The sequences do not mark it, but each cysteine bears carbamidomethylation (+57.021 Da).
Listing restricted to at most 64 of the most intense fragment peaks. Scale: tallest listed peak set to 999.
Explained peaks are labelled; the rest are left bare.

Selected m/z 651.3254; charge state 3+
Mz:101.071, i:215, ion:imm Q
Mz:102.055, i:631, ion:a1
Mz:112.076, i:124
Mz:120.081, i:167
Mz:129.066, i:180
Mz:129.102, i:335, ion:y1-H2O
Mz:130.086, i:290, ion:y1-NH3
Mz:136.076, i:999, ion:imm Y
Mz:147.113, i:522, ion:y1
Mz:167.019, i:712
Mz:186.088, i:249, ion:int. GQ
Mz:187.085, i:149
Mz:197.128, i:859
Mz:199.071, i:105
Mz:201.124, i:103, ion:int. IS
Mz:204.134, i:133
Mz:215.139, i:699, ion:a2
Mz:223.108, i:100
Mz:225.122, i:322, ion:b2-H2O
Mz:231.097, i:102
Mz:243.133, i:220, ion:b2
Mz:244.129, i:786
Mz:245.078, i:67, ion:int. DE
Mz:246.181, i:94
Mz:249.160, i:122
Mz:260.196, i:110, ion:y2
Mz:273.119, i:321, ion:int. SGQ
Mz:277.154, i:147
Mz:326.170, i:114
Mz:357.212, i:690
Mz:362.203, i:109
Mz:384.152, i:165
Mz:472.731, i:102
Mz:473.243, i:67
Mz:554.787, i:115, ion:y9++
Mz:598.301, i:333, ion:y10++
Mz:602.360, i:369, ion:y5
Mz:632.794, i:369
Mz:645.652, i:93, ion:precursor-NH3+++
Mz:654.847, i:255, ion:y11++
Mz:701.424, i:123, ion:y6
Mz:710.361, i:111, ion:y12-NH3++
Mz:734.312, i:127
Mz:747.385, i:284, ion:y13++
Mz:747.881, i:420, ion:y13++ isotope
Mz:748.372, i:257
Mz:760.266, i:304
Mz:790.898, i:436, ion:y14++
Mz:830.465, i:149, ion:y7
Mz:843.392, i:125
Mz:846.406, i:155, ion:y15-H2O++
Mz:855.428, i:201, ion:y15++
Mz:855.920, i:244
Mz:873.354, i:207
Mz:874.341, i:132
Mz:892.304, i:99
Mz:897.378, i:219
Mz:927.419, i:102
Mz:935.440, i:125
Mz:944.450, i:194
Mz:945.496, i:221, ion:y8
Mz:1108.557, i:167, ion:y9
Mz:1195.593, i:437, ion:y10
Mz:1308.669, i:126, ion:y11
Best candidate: ELESGQISYDEVGERIK, confident
Modifications: none
Molecular formula: C83H134N22O32
Monoisotopic mass: 1950.9535 Da
Precursor error: +0.5 ppm
Share of listed intensity explained: 55%
From protein: Desmoplakin (DSP, P15924)
Protein positions: 2235-2251
Organism: Homo sapiens
Observed mass: 1950.954 Da

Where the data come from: The sample derives from Homo sapiens. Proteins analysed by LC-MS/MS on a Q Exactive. The experiment used HCD for fragmentation.